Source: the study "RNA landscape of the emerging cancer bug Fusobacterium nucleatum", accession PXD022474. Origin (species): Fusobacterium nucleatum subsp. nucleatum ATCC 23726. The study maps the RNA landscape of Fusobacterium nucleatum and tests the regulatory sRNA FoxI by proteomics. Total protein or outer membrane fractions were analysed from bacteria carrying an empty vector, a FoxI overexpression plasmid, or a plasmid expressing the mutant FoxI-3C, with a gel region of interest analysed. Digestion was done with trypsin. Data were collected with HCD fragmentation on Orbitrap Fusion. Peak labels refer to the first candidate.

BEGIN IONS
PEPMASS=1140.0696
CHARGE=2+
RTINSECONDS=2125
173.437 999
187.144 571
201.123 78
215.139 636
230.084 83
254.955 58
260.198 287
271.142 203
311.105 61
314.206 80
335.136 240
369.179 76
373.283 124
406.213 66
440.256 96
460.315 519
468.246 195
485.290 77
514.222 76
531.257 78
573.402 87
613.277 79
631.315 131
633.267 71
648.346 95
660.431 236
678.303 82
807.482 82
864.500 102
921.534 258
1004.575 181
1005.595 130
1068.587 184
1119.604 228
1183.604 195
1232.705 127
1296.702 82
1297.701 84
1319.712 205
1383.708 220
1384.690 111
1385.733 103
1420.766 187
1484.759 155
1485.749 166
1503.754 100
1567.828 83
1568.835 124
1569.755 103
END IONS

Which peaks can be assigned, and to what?
187.144 a2; 201.123 internal SL; 215.139 b2; 260.198 y2; 271.142 internal VGN; 311.105 internal YM(ox); 314.206 b3; 335.136 internal GNY; 373.283 y3; 460.315 y4; 468.246 b5-NH3; 573.402 y5; 631.315 b6-NH3; 648.346 b6; 660.431 y6; 807.482 y7; 921.534 y9; 1004.575 y10-CH4SO; 1068.587 y10; 1119.604 y11-CH4SO; 1183.604 y11; 1296.702 y12; 1297.701 y12 13C; 1383.708 y13; 1420.766 y14-CH4SO; 1484.759 y14

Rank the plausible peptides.
  TLVGNYM(ox)TSLDM(ox)GGFSISLLK - 99%

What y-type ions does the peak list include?
y2, y3, y4, y5, y6, y7, y9, y10, y11, y12, y13 and y14.